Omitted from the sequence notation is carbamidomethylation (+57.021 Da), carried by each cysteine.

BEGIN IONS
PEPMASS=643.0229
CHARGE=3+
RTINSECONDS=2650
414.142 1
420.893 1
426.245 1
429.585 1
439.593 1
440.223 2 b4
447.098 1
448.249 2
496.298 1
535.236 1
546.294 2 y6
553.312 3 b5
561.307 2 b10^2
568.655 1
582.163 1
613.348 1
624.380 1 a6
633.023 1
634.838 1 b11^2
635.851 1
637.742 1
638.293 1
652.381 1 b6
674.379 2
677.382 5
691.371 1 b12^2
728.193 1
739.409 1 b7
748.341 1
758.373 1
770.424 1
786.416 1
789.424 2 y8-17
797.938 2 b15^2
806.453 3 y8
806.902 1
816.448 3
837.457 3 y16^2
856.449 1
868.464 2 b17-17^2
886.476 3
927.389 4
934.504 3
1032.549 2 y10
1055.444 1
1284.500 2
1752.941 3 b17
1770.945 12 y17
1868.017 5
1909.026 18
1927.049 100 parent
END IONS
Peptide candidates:
#1 RPGELVSRPEFIVGGASR, 99%
Formula: C84H139N27O25; Theoretical neutral mass: 1926.0435 Da; Error: +1.7 ppm; Share of listed intensity explained: 67%; Backbone bonds with an ion: 12 of 17; Precursor neutral mass: 1926.047 Da

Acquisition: The protein sample was treated with trypsin for digestion. Which instrument? timsTOF Pro.